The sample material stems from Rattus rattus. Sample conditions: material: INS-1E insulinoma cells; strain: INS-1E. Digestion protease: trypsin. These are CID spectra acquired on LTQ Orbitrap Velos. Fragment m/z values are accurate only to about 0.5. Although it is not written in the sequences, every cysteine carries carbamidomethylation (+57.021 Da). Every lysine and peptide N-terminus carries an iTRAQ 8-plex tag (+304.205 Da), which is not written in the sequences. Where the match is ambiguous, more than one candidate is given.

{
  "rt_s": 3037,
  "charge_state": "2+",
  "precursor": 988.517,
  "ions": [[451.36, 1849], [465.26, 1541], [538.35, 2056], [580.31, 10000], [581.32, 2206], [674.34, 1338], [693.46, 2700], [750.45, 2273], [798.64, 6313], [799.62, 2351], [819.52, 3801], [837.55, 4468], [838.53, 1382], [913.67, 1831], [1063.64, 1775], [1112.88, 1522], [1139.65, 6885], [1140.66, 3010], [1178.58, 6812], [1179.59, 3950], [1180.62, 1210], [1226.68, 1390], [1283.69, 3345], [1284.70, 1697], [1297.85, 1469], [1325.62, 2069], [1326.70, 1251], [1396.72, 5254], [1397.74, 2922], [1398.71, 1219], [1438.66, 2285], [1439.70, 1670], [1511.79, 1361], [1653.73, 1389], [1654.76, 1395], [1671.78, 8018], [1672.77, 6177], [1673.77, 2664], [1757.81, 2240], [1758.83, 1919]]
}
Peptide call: CDLGSPEDFLSK - 0.99
Modifications: only the fixed ones; Monoisotopic mass: 1975.0182 Da; Intensity explained: 74%; Order not fixed by the main ion series: P6-E7
Ions assigned: y_1 = 451.36, b_1 = 465.26, y_2 = 538.35, b_2 = 580.31, b_2 isotope = 581.32, b_3 = 693.46, b_4 = 750.45, y_4 = 798.64, y_4 isotope = 799.62, b_5-H2O = 819.52, b_5 = 837.55, b_5 isotope = 838.53, y_5 = 913.67, b_7 = 1063.64, y_7 = 1139.65, y_7 isotope = 1140.66, b_8 = 1178.58, b_8 isotope = 1179.59, y_8 = 1226.68, y_9 = 1283.69, y_9 isotope = 1284.70, b_9 = 1325.62, b_9 isotope = 1326.70, y_10 = 1396.72, y_10 isotope = 1397.74, b_10 = 1438.66, b_10 isotope = 1439.70, y_11 = 1511.79